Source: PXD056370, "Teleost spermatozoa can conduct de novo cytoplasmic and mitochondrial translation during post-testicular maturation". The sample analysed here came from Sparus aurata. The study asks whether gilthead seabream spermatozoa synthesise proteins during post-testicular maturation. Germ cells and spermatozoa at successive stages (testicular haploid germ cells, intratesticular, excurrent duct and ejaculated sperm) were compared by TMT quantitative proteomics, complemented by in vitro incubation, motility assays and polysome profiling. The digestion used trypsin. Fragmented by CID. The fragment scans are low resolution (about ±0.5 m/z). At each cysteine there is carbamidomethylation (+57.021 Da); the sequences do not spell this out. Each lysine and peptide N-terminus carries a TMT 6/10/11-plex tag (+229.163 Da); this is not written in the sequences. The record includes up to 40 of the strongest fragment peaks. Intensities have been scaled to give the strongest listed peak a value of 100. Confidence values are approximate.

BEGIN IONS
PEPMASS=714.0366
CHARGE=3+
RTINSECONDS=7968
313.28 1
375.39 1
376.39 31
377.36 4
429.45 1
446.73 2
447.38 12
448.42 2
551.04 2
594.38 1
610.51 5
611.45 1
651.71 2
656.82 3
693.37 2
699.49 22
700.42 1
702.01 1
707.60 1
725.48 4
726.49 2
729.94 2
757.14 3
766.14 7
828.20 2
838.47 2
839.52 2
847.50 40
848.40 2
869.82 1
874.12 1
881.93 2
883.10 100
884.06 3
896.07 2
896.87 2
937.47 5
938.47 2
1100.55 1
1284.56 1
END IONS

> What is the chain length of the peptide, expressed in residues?
15 residues.

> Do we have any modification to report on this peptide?
None.

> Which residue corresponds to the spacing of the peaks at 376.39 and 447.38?
Gap of 70.99 observed, consistent with residue mass 71.04 for alanine (A).

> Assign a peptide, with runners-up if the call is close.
{"TTGFAMVYDSLDYAK": "99%"}

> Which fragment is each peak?
y1 376.39
y1 iso1 377.36
y2 447.38
y2 iso1 448.42
y3 610.51
y3 iso1 611.45
b11-H2O++ 699.49
y4 725.48
y4 iso1 726.49
b12-H2O++ 757.14
b12++ 766.14
b13++ 847.50
b14++ 883.10
b7 937.47
b7 iso1 938.47